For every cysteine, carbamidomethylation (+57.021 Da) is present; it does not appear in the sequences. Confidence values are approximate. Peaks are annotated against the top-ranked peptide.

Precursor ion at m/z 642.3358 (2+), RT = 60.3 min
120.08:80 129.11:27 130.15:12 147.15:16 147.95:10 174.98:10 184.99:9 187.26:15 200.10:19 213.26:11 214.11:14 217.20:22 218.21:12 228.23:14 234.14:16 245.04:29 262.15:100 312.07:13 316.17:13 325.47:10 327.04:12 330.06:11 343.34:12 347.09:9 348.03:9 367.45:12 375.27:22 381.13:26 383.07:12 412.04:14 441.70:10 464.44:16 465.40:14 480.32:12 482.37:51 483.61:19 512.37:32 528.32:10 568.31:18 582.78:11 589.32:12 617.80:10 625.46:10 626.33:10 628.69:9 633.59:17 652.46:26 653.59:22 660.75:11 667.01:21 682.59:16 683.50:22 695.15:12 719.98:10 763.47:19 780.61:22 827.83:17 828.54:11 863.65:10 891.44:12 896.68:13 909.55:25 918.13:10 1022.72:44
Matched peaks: y1 +K (147.15) | y2 +A (218.21) | y4 +TY (482.37) | y6 +GI (652.46) | y7 +Q (780.61) | y8 +E (909.55) | y9 +L (1022.72) | b2 +FN (262.15) | b3 +L (375.27) | y7-NH3 (763.47) | a2 (234.14) | parent-H2O++ (633.59)
First choice: FNLEQGITYAK
Assignment confidence: almost certain, 99%
Mods: none
Monoisotopic mass: 1282.6558 Da
Mass error: +1.0 ppm
Intensity explained: 31%
Backbone bonds with an ion: 7 of 10
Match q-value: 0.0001
Residues whose order the peaks leave open: F1-N2, G6-I7, T8-Y9

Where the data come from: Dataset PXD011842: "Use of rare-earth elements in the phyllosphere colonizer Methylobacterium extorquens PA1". In terms of species, the sample is from Methylorubrum extorquens PA1. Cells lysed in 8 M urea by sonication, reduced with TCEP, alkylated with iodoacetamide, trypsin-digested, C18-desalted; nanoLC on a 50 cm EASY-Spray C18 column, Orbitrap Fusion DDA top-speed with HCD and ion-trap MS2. Conditions of this sample: strain: PA1; material: bacterial cells. Protease for the digest: trypsin. Measured on Orbitrap Fusion (HCD). Fragment tolerance: 0.5 m/z.